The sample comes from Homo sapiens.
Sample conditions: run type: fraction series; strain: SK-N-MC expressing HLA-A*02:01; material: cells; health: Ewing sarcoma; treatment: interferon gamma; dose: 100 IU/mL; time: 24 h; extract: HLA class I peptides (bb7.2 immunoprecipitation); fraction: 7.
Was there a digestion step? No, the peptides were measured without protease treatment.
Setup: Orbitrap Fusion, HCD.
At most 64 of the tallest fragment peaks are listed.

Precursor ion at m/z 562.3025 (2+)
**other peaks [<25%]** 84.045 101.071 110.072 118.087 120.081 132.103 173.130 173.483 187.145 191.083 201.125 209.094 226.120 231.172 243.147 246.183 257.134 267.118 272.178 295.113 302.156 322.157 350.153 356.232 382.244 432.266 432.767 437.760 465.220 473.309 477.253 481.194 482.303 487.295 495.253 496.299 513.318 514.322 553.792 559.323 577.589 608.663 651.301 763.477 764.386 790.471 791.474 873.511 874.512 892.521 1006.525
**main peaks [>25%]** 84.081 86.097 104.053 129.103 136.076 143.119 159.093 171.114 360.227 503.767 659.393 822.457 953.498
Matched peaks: 118.087 y1 +V, 246.183 y2 +K, 360.227 y3 +N, 473.309 y4 +I, 659.393 y5 +W, 822.457 y6 +Y, 953.498 y7 +M, 477.253 y7++, 171.114 b2 +AV, 302.156 b3 +M, 465.220 b4 +Y, 651.301 b5 +W, 764.386 b6 +I, 1006.525 b8 +NK, 503.767 b8++, 495.253 b8-NH3++, 143.119 a2, 553.792 p-NH3++, 243.147 NK internal, 267.118 MY-CO internal, 295.113 MY internal, 322.157 YW-CO internal, 350.153 YW internal, 356.232 INK internal, 481.194 MYW internal, 84.081 Imm-K-NH3, 86.097 Imm-L/I, 104.053 Imm-M, 136.076 Imm-Y, 159.093 Imm-W
Candidate sequences:
1. AVMYWINKV (confidence 99%)
Elemental formula: C54H82N12O12S | Calculated mass: 1122.5896 Da | Error: +0.8 ppm | Species: Homo sapiens | Order taken from the database: A1-V2